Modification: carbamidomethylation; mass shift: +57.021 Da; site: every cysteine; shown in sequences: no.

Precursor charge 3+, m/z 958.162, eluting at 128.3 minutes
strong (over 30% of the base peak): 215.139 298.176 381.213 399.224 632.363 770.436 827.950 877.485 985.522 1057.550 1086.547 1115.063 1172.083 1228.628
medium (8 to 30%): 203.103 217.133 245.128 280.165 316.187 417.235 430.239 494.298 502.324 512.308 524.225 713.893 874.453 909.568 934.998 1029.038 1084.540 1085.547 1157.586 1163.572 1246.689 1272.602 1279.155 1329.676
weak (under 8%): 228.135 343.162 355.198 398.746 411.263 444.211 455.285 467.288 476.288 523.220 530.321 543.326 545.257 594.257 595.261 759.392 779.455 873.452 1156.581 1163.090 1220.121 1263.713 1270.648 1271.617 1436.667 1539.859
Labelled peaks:
430.239 → y4
543.326 → y5
398.746 → y7++
909.568 → y8
455.285 → y8++
1263.713 → y11
632.363 → y11++
713.893 → y12++
1539.859 → y13
770.436 → y13++
827.950 → y14++
877.485 → y15++
934.998 → y16++
985.522 → y17++
1029.038 → y18++
1057.550 → y19++
1115.063 → y20++
1172.083 → y21++
1228.628 → y22++
1279.155 → y23++
1329.676 → y24++
215.139 → b2
316.187 → b3
417.235 → b4
530.321 → b5
759.392 → b7
1270.648 → b23++
779.455 → y7-NH3
1246.689 → y11-NH3
1163.572 → y21-NH3++
1220.121 → y22-NH3++
298.176 → b3-H2O
399.224 → b4-H2O
512.308 → b5-H2O
1156.581 → b21-H2O++
502.324 → a5
203.103 → internal-TT
228.135 → internal-LN
343.162 → internal-LND
444.211 → internal-TLND
Sequences that fit:
- TLTTLNDGSTDVDLYPQELPRIPASR 99%
Modifications: none | Molecular formula: C124H202N34O44 | Theoretical neutral mass: 2871.4614 Da | Intensity explained: 80% | Backbone bonds with an ion: 19 of 25 | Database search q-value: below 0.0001 | Source protein: Small ribosomal subunit protein mS29 (LtaPh_1200400, A0A640KGW8) | Precursor neutral mass: 2871.464 Da | Order not fixed by the main ion series: T1-L2, P16-E18, P20-R21, A24-R26

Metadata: Species in the dataset: Leishmania tarentolae and Trypanosoma cruzi cruzi. The proteins were cleaved with trypsin. The peptide ions were fragmented by HCD; the mass spectrometer was Q Exactive.